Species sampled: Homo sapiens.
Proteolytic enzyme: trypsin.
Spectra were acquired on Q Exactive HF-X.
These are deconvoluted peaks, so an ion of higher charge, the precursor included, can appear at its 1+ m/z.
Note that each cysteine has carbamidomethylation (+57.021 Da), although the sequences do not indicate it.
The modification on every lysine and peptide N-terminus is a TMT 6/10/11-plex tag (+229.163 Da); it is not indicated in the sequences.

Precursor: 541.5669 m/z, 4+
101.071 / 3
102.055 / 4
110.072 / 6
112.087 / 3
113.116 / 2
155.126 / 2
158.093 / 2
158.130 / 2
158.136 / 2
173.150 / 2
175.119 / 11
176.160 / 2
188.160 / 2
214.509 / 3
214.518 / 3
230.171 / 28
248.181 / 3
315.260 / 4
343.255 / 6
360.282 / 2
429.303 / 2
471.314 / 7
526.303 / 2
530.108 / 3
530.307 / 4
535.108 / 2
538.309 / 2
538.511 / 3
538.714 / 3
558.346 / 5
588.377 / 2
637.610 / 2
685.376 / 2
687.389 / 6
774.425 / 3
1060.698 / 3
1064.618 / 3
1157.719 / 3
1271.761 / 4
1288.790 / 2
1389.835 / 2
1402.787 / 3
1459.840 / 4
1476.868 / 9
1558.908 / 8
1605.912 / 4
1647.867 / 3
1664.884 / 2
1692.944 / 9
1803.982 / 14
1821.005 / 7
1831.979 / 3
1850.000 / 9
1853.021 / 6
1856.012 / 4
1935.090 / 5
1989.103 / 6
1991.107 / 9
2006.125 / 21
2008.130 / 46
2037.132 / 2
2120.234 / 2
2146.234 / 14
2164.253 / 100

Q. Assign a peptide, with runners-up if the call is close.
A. LQSESTNNGKNKR
How sure: 0.99
Lower-ranked matches: n/a

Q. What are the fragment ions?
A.
230.17  whole tag
1803.98  y12-NH3
175.12  y1
1476.87  y9
1692.94  y11
471.31  b2
1821.01  y12
343.26  b1
687.39  b4
558.35  b3
1459.84  y9-NH3
315.26  a1
102.06  immonium E
1605.91  y10
1271.76  y7-NH3
1157.72  y6-NH3
112.09  immonium R-NH3
774.43  b5
1060.70  y5
101.07  immonium Q
1288.79  y7
158.09  y1-NH3
1389.84  y8